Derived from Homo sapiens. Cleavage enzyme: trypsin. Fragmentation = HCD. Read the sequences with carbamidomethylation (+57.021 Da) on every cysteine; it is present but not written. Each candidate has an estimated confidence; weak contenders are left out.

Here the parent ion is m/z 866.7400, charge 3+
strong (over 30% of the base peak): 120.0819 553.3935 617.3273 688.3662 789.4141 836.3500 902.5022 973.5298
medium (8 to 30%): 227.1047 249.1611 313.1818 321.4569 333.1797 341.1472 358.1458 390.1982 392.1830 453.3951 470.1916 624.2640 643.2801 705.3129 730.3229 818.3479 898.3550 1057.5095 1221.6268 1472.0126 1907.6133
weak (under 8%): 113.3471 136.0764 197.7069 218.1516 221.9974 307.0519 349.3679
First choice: IYDSPEMPEN(+0.98)EATFAITAGGIGDAK (prob. 80%) or IYDSPEMPENEATFAITAGGIGDAK selected as M+1 (prob. 20%)
Neutral mass: 2597.198 Da
Explained peaks, taking the likeliest candidate: 120.0819 -> imm F, 136.0764 -> imm Y, 218.1516 -> y2, 227.1047 -> internal PE, 249.1611 -> a2, 333.1797 -> y3, 358.1458 -> internal PEM, 390.1982 -> y4, 392.1830 -> b3, 617.3273 -> y7, 688.3662 -> y8, 705.3129 -> b6, 789.4141 -> y9, 818.3479 -> b7-H2O, 836.3500 -> b7, 902.5022 -> y10, 973.5298 -> y11, 1221.6268 -> y13